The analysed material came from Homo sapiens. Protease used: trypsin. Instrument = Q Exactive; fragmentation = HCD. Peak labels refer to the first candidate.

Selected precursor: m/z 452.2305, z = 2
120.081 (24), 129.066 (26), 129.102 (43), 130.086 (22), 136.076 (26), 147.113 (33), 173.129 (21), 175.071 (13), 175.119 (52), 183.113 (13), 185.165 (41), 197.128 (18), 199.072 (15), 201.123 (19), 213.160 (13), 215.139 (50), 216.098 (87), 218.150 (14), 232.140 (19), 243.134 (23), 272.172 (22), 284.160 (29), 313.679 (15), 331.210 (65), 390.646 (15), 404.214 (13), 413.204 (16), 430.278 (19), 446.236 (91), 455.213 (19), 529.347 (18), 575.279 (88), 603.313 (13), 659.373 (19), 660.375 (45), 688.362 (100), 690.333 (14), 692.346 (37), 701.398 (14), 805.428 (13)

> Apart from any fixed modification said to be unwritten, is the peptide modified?
No, nothing to report.

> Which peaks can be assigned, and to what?
175.119	y1 +R
232.140	y2 +G
331.210	y3 +V
446.236	y4 +D
575.279	y5 +E
688.362	y6 +L
216.098	b2 +TN
199.072	b2-NH3
215.139	internal-LE-CO
243.134	internal-LE

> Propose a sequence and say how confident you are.
TNLEDVGR
Confidence in the match: 99%

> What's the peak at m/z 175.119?
What appears at m/z 175.119 is y1, namely the last residue (R), charge 1+.

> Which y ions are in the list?
y1, y2, y3, y4, y5 and y6.

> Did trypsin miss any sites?
There are none.

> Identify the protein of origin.
Elongation factor Ts, mitochondrial (TSFM, P43897), residues 247 to 254.